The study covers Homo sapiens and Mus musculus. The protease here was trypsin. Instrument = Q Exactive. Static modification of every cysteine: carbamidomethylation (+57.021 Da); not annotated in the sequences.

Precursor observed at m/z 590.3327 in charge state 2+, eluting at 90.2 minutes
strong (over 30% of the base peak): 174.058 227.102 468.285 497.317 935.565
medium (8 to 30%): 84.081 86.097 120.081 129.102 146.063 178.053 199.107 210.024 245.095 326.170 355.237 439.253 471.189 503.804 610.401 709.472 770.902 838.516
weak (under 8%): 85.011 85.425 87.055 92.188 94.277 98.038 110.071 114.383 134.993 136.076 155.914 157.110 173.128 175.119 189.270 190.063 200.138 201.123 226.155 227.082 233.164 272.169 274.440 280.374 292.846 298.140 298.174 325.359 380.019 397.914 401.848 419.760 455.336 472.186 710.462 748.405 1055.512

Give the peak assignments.
175.12 (y1 +R), 272.17 (y2 +P), 497.32 (y4 +PK), 610.40 (y5 +L), 709.47 (y6 +V), 355.24 (y6^2), 838.52 (y7 +E), 419.76 (y7^2), 935.57 (y8 +P), 468.29 (y8^2), 503.80 (y9^2 +A), 174.06 (b1 +(+42.01)-M), 245.10 (b2 +A), 471.19 (b4 +PE), 227.08 (b2-H2O), 146.06 (a1), 199.11 (int(PE-CO)), 226.16 (int(PK)), 227.10 (int(PE)), 298.14 (int(APE)), 326.17 (int(PEV)), 439.25 (int(PEVL)), 84.08 (immonium K-NH3), 86.10 (immonium L/I)

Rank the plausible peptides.
  (+42.01)-MAPEVLPKPR (high)

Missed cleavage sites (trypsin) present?
Missed sites: 0.

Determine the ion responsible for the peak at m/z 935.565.
That peak, m/z 935.565, is y8: the last 8 residues (PEVLPKPR), charge 1+.